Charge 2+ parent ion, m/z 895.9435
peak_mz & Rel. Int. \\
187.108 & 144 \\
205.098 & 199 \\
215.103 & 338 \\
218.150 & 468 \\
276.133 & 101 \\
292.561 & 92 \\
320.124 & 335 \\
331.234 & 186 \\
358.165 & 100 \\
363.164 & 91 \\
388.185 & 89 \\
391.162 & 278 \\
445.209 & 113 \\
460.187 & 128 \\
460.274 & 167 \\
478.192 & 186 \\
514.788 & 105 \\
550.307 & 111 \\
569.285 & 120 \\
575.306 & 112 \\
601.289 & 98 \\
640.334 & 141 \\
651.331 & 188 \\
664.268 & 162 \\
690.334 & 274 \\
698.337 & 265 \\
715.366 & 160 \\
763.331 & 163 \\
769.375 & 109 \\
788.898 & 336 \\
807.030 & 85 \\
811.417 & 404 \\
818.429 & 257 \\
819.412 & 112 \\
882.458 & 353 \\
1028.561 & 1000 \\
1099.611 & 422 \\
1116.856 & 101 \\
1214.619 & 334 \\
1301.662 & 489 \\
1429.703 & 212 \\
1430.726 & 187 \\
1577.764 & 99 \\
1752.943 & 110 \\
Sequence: VDFGASDAPLKDDELAK
Certainty: 99%
Molecular formula: C78H123N19O29 | Calculated monoisotopic mass: 1789.8734 Da | Bonds covered: 12 of 16 | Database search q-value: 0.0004 | Species: Cupriavidus metallidurans | Stretches of unproven order: V1-D2, G4-A5, P9-L10, A16-K17
Explained peaks:
218.150  y2 +AK
331.234  y3 +L
460.274  y4 +E
575.306  y5 +D
690.334  y6 +D
818.429  y7 +K
1028.561  y9 +PL
514.788  y9²⁺
1099.611  y10 +A
550.307  y10²⁺
1214.619  y11 +D
1301.662  y12 +S
651.331  y12²⁺
1429.703  y14 +GA
715.366  y14²⁺
788.898  y15²⁺ +F
215.103  b2 +VD
763.331  b8
187.108  a2
205.098  internal-FG
276.133  internal-FGA
320.124  internal-DFG
358.165  internal-DEL
391.162  internal-DFGA
698.337  internal-PLKDDE

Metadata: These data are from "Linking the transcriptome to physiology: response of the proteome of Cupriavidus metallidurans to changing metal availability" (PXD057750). organism=Cupriavidus metallidurans CH34. Sample details: medium: Tris-buffered mineral salt medium with sodium gluconate. The proteins had been digested by trypsin. Acquisition details: instrument Orbitrap Exploris 480, fragmentation HCD.